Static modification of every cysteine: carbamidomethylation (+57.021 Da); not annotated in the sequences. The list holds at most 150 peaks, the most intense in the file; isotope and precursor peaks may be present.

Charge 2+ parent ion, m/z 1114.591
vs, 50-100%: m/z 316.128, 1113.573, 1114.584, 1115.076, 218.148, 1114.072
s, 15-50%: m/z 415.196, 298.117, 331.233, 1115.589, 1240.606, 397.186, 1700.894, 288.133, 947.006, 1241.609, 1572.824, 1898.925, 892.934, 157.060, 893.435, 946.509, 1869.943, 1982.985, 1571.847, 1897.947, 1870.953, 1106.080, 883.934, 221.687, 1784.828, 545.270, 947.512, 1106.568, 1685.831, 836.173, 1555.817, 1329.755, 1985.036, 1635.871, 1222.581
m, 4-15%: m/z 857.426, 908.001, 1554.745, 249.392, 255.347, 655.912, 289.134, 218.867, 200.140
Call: EWVLENQANRPVYNALLAK - near certain
Mods: none
Monoisotopic mass: 2227.1750 Da
Bond coverage: 10 of 18
Neutral mass: 2227.167 Da
Residues the ladder does not order: E1-W2, N6-Q7, A8-R10, P11-N14, A18-K19
Interpreted peaks:
200.140 → y2-18
218.148 → y2
288.133 → a2
289.134 → a2 13C
298.117 → b2-18
316.128 → b2
331.233 → y3
397.186 → b3-18
415.196 → b3
545.270 → int. PVYNA
857.426 → b14(2+)
883.934 → b15-18(2+)
892.934 → b15(2+)
893.435 → b15(2+) 13C
1106.080 → precursor-17(2+)
1114.584 → precursor(2+)
1115.076 → precursor(2+) 13C
1222.581 → b10-18
1240.606 → b10
1241.609 → b10 13C
1329.755 → y12
1571.847 → y14
1700.894 → y15
1869.943 → a16
1870.953 → a16 13C
1897.947 → b16

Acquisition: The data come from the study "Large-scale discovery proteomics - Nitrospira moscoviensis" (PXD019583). Organism of origin: Nitrospira moscoviensis. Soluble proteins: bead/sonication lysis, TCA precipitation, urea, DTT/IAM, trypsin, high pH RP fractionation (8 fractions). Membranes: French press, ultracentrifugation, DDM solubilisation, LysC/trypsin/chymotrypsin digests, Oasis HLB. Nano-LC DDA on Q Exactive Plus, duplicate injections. Recorded for this sample: run type: fraction series; strain: M-1; genome: NZ_CP011801.1; material: cells; medium: NOB mineral salts medium with nitrite; setting: membrane bioreactor, steady state; extract: soluble protein fraction, high pH reversed-phase fractionated; fraction: high pH fraction 6. Digestion enzyme: trypsin.